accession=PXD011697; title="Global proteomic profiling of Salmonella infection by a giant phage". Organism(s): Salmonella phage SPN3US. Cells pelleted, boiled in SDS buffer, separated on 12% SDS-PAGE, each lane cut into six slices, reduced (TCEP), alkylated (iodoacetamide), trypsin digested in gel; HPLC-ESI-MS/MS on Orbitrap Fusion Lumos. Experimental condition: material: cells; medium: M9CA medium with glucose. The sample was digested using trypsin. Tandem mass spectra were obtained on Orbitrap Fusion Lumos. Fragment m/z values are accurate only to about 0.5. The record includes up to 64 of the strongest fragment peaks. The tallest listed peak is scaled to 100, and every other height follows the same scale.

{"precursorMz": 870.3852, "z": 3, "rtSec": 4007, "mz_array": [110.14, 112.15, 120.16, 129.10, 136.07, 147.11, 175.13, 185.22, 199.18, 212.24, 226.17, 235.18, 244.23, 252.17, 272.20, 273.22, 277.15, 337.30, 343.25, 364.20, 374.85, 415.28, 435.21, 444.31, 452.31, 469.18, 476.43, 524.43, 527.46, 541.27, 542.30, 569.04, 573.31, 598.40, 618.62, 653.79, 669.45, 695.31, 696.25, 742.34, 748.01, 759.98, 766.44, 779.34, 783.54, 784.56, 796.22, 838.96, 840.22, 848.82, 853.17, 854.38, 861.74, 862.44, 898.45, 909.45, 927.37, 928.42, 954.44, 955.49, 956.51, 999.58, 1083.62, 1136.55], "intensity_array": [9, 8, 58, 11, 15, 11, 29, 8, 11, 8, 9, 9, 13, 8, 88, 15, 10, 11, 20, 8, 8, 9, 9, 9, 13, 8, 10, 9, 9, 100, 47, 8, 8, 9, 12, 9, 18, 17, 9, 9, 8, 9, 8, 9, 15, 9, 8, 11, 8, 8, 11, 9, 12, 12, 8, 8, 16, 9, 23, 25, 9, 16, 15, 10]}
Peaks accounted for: b1 = 112.15; imm. F = 120.16; y1 = 175.13; y2 = 272.20; b3 = 337.30; y3 = 343.25; b4-NH3 = 435.21; y4 = 444.31; b4 = 452.31; y5 = 541.27; y5 13C = 542.30; b10++ = 573.31; y6 = 669.45; b6 = 695.31; b6 13C = 696.25; y7-NH3 = 766.44; b7-NH3 = 779.34; y7 = 783.54; y7 13C = 784.56; b7 = 796.22; b15-NH3++ = 848.82; b8-H2O = 909.45; b8 = 927.37; b8 13C = 928.42; y9 = 954.44; y10 or b19++ = 1083.62
Peptide matches: {"[Gln->pyro-Glu]-QPQDKDTMFAFSM[Oxidation]EGNNQPTAPR": "very high"}
PTMs: cyclisation to pyroglutamate on the N-terminus and oxidation on M13
Formula: C110H165N31O39S2
Theoretical neutral mass: 2608.1322 Da
Intensity explained: 59%
Bonds covered: 15 of 22
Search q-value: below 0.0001
Observed mass: 2608.134 Da
Order not fixed by the main ion series: P2-Q3, K5-D6, F9-A10, F11-E14, G15-N16